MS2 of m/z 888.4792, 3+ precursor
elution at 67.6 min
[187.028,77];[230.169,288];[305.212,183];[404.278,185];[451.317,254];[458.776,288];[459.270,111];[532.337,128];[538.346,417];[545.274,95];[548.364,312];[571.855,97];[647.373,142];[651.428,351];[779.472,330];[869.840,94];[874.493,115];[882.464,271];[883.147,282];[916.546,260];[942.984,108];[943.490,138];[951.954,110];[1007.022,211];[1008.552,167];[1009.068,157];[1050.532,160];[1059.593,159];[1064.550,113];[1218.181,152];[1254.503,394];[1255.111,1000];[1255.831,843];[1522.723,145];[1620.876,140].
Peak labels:
- 451.317: y1 +K(+304.21)
- 538.346: y2 +S
- 651.428: y3 +L
- 916.546: y5 +HQ
- 458.776: y5^2
- 571.855: y7^2 +II
- 404.278: b1 +(+304.21)-V
- 532.337: b2 +Q
- 647.373: b3 +D
- 1050.532: b7
- 942.984: b15^2
- 1007.022: b16^2 +Q
- 882.464: precursor-H2O^3
- 305.212: tag ion
- 943.490: b15^2+i
Leading candidate: (+304.21)-VQDTSNTGLGEDIIHQLSK(+304.21), probability 99%
Modifications: a TMTpro tag on the N-terminus and a TMTpro tag on K19
Monoisotopic mass: 2662.4423 Da
Error: -10.0 ppm
Explained intensity: 39%
Cleavages seen: 10 of 18
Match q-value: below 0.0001
Protein's organism: Homo sapiens
Precursor neutral mass: 2662.416 Da

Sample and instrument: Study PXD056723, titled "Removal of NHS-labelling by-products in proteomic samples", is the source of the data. Organisms in this study: Homo sapiens and Bos taurus. Recorded for this sample: strain: Expi293; material: cell line tryptic peptides; treatment: Tris quench. Proteins were cut into peptides with trypsin. Fragmentation was carried out by HCD, with Orbitrap Ascend as the instrument.